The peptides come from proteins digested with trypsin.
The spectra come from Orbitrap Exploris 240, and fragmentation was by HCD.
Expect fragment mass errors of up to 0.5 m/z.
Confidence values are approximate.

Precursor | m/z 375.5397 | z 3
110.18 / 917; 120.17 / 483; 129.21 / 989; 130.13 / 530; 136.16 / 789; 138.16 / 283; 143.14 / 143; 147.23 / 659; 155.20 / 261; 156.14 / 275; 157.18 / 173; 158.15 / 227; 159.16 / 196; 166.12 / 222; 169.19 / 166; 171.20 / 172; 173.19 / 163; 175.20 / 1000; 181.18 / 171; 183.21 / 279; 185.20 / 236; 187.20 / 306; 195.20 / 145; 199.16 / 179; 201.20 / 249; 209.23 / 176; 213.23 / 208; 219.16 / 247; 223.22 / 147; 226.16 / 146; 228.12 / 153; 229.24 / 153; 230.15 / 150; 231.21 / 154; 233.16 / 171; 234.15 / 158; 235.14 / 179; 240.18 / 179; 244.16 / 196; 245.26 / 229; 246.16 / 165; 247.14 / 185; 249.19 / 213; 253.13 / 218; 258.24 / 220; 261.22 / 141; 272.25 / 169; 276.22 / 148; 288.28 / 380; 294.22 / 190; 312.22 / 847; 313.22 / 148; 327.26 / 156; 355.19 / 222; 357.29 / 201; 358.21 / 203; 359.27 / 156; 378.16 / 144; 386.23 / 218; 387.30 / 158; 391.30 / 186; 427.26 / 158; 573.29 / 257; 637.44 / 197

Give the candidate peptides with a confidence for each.
#1 EKDVIIDHR | 90%

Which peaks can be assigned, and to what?
imm(H) 110.18, y1+ 175.20, b3++ 187.20, b2+ 258.24, y2+ 312.22, y5++ 327.26, y3+ 427.26

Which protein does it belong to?
Vigilin (412111, A0A7M7GQV2), residues 484 to 492.

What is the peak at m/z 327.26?
Peak m/z 327.26 -> y5++: the last 5 residues (IIDHR), charge 2+.

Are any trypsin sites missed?
The enzyme failed to cut after K2, giving a count of 1.

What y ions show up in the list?
y1, y2, y3 and y5.